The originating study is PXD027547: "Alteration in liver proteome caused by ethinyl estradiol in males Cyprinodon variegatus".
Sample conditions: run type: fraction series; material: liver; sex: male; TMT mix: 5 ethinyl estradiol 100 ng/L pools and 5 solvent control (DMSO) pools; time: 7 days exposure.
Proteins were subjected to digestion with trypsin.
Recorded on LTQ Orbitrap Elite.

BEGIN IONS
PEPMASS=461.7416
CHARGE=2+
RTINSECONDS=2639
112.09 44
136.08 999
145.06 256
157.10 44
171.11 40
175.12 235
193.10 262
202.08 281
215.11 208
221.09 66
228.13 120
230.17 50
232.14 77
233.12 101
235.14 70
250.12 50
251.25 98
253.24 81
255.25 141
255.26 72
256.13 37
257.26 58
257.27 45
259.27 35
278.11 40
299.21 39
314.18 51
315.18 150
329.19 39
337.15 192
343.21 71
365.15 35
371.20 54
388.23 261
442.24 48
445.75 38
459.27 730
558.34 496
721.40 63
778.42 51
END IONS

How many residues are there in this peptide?
Peptide length = 10 residues.

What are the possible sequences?
SGGYVAGVGR
Assignment confidence: firm

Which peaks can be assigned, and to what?
imm(R-NH3) (112.09), imm(Y) (136.08), b_2 (145.06), internal GV (157.10), internal VA (171.11), y_1 (175.12), internal GY-CO (193.10), b_3 (202.08), y_2-NH3 (215.11), internal GY (221.09), internal VAG (228.13), y_2 (232.14), internal GGY (278.11), y_3-NH3 (314.18), a_4 (337.15), b_4 (365.15), y_4-NH3 (371.20), y_4 (388.23), y_5-NH3 (442.24), y_5 (459.27), y_6 (558.34), y_7 (721.40), y_8 (778.42)

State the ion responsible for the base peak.
The peak at m/z 136.08 belongs to imm(Y), i.e. the immonium ion of tyrosine.

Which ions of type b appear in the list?
b2, b3 and b4.

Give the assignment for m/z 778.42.
At m/z 778.42: y_8, corresponding to the last 8 residues (GYVAGVGR), charge 1+.

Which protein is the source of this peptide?
Regucalcin (A0A3Q2DBZ5), residues 67 to 76; it is shared, with other genes numbering 1.